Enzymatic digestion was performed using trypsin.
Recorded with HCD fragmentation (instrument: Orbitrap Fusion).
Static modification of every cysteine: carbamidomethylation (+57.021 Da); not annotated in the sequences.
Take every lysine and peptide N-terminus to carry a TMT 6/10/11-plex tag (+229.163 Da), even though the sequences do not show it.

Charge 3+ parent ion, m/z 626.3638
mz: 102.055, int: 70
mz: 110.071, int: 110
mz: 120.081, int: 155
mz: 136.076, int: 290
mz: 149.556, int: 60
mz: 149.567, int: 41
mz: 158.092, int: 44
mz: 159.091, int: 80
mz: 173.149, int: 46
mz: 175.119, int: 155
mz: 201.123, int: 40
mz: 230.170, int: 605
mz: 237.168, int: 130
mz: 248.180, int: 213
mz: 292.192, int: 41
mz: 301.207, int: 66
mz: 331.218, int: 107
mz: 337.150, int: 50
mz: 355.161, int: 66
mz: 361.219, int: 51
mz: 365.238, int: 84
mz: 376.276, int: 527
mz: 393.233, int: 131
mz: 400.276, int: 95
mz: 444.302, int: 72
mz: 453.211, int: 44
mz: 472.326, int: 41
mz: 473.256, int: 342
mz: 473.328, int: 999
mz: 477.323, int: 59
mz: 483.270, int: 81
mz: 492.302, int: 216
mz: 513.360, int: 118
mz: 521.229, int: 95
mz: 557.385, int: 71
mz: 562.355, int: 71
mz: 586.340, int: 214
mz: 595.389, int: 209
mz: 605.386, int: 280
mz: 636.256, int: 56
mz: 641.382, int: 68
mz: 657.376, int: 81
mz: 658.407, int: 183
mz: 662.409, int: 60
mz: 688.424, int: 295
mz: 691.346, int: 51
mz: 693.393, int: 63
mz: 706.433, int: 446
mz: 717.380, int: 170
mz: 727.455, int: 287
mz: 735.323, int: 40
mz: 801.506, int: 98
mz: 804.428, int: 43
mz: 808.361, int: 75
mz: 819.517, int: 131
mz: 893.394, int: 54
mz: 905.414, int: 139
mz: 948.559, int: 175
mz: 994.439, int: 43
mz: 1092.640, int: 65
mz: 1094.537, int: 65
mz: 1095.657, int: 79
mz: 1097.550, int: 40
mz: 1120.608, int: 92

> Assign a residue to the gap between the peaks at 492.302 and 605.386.
The interval measures 113.084 and matches leucine or isoleucine (L/I), residue mass 113.084.

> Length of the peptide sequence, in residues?
13 residues long.

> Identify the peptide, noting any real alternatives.
- YVLTIEN[Deamidated]GVGQPK [0.95]

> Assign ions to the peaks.
immonium E 102.055, immonium Y 136.076, whole tag 230.170, y2++ 237.168, a1+ 365.238, y1+ 376.276, b1+ 393.233, y2+ 473.328, b2+ 492.302, b3+ 605.386, y4-NH3+ 641.382, y4+ 658.407, b4-H2O+ 688.424, y11++ 693.393, b4+ 706.433, b5-H2O+ 801.506, b5+ 819.517, b6+ 948.559, b8+ 1120.608

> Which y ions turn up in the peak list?
y1, y2, y4 and y11.

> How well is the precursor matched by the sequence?
Theory gives m/z 626.3643; the error is then -0.8 ppm.